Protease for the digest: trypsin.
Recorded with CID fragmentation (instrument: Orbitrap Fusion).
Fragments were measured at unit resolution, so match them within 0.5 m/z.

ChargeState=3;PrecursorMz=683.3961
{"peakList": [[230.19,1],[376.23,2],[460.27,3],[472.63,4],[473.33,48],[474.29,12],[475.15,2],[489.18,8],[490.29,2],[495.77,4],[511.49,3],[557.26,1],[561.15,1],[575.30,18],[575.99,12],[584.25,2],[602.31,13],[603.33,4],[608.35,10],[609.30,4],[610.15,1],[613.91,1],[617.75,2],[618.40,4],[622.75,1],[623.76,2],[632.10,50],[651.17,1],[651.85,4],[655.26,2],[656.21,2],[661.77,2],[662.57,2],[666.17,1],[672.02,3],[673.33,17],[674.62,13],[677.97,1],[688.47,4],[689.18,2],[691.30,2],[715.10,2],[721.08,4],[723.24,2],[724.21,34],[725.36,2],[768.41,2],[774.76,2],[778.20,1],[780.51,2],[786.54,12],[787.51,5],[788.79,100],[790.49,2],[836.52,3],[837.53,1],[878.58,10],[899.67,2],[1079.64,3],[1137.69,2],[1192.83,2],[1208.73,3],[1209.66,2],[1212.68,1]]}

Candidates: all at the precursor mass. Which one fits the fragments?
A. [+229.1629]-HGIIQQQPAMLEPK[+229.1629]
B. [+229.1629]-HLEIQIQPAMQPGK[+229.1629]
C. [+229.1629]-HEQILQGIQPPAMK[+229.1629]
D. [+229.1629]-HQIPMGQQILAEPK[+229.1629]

Candidate D. Count of matched b and y ions: 8 for A, 3 for B, 4 for C and 18 for D.

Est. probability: 0.99
Annotation: 376.23 is y1, 473.33 is y2, 474.29 is y2 M+1, 511.49 is b7 2+, 575.30 is b8 2+, 584.25 is y3-H2O, 602.31 is y3, 603.33 is y3 M+1, 608.35 is b3, 609.30 is b3 M+1, 632.10 is b9 2+, 655.26 is y4-H2O, 673.33 is y4, 721.08 is y11 2+, 724.21 is b11 2+, 786.54 is y5, 787.51 is y5 M+1, 788.79 is b12 2+, 836.52 is b5, 837.53 is b5 M+1, 899.67 is y6